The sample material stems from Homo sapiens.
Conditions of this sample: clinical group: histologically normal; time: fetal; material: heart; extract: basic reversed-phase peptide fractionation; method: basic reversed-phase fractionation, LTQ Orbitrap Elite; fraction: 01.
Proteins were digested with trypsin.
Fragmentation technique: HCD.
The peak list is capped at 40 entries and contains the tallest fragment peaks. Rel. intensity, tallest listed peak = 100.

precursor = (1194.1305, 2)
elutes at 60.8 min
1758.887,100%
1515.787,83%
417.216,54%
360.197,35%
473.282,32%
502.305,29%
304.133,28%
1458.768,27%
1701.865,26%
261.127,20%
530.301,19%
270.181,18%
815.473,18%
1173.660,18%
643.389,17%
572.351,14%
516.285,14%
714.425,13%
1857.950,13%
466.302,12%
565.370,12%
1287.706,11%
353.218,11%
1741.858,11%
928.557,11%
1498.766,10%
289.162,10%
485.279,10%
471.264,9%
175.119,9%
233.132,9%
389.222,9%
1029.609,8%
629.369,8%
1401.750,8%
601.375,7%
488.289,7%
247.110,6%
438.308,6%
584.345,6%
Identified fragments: {"1758.887": "y(18)", "1515.787": "y(16)", "417.216": "b(4)", "360.197": "y(3)", "473.282": "y(4)", "502.305": "a(5)", "304.133": "GVM[Oxidation] internal", "1458.768": "y(15)", "1701.865": "y(17)", "261.127": "M[Oxidation]L internal", "530.301": "b(5)", "270.181": "b(3)", "815.473": "y(8)", "1173.660": "y(12)", "643.389": "y(6)", "572.351": "y(5)", "714.425": "y(7)", "1857.950": "y(19)", "466.302": "b(5)-64", "565.370": "b(6)-64", "1287.706": "y(13)", "353.218": "b(4)-64", "1741.858": "y(18)-17", "928.557": "y(9)", "1498.766": "y(16)-17", "289.162": "y(2)", "175.119": "y(1)", "233.132": "M[Oxidation]L-28 internal", "389.222": "a(4)", "1029.609": "y(10)", "629.369": "b(6)", "1401.750": "y(14)", "601.375": "a(6)", "247.110": "VM[Oxidation] internal"}
Putative peptide: LGVM[Oxidation]LVGWGGNNGSTLTAAVLANR (confidence 0.99)
Modifications: oxidation on M4
Calculated mass: 2386.2427 Da
Matched intensity: 93%
From protein: Inositol-3-phosphate synthase 1 (ISYNA1, Q9NPH2)
Location: 59-82
Neutral mass: 2386.246 Da